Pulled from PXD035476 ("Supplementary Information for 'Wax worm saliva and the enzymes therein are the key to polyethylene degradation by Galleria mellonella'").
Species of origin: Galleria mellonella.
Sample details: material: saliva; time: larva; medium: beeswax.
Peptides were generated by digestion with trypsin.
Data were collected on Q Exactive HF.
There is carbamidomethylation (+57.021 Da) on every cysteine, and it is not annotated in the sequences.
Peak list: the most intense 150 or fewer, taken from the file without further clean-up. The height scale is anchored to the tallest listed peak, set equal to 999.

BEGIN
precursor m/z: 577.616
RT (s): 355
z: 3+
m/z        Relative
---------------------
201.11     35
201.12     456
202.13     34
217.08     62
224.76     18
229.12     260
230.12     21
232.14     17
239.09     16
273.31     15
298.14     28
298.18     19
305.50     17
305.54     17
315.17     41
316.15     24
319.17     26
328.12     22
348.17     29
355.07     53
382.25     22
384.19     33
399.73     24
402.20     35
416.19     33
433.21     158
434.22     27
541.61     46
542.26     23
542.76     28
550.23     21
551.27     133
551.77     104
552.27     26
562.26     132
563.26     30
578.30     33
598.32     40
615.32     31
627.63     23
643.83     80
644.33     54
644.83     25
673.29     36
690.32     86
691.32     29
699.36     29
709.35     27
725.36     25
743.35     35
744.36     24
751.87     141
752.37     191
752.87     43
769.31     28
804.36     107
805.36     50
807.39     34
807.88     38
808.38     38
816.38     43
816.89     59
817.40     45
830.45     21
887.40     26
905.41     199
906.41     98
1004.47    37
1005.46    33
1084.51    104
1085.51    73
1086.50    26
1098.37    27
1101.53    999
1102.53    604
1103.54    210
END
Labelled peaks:
y2 +GR 232.14
y3 +S 319.17
y4 +N 433.21
y5 +E 562.26
y6 +Q 690.32
y7 +N 804.36
y8 +T 905.41
y9 +V 1004.47
y10 +P 1101.53
y10^2 551.27
y11^2 +K 615.32
y12^2 +G 643.83
y14^2 +SE 751.87
y15^2 +E 816.38
b2 +VE 229.12
b3 +S 316.15
y4-17 416.19
y6-17 673.29
y8-18 887.40
y10-17 1084.51
y10-18^2 542.26
y10-17^2 542.76
y14-17^2 743.35
y15-18^2 807.39
y15-17^2 807.88
b3-18 298.14
b7-18 709.35
a2 201.12
internal ES 217.08
internal PVT 298.18
internal EGK 315.17
internal GKPV 382.25
internal SEGK 402.20
a2+i 202.13
b2+i 230.12
y4+i 434.22
y10^2+i 551.77
y10^2+2i 552.27
y5+i 563.26
y12^2+i 644.33
y12^2+2i 644.83
y6+i 691.32
y14^2+i 752.37
y14^2+2i 752.87
y7+i 805.36
y15-17^2+i 808.38
y15^2+i 816.89
y8+i 906.41
y10-17+i 1085.51
y10-17+2i 1086.50
y10+i 1102.53
y10+2i 1103.54
Likeliest peptide: VESEGKPVTNQENSGR
ID confidence: 99%
Theoretical neutral mass: 1729.8231 Da; Backbone bonds with an ion: 14 of 15; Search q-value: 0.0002; Protein: Bleomycin hydrolase (LOC113515110, A0ABM3ML01); Protein positions: 83-98; Taxon: Galleria mellonella; Precursor neutral mass: 1729.826 Da; Stretches of unproven order: G15-R16